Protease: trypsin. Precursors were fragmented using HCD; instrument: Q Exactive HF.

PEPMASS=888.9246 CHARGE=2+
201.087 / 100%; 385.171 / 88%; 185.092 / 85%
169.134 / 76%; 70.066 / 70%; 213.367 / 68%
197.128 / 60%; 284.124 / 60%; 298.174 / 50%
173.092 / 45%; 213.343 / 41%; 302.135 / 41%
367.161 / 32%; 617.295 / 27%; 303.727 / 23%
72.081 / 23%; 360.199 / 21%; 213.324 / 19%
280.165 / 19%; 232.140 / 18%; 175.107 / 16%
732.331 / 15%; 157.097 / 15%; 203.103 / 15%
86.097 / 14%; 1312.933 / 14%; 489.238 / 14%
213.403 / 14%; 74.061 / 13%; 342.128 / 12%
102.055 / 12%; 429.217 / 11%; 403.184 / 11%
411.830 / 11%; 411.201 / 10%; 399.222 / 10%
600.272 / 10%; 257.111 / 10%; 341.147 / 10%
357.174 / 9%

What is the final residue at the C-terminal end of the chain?
R, that is, arginine.

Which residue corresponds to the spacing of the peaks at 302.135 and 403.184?
Observed difference: 101.049. Matching residue: threonine (T). Residue mass: 101.048.

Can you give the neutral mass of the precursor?
A neutral mass of 1775.835 Da follows from (m/z − 1.00728) × 2.

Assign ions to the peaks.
{"y2": 232.14, "y3": 360.20, "y4": 489.24, "y5": 617.30, "y6": 732.33, "b2": 201.09, "b3": 302.14, "b4": 403.18, "y5-NH3": 600.27, "b3-H2O": 284.12, "b4-H2O": 385.17, "a2": 173.09, "PV-CO internal": 169.13, "TT-CO internal": 175.11, "TT-H2O internal": 185.09, "PV internal": 197.13, "TT internal": 203.10, "TPV-H2O internal": 280.17, "TPV internal": 298.17, "IDQ internal": 357.17, "TTPV internal": 399.22, "PVTM internal": 429.22, "immonium P": 70.07, "immonium V": 72.08, "immonium T": 74.06, "immonium L/I": 86.10, "immonium E": 102.06}

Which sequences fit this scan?
AETTPVTMTIDQEQGR 99%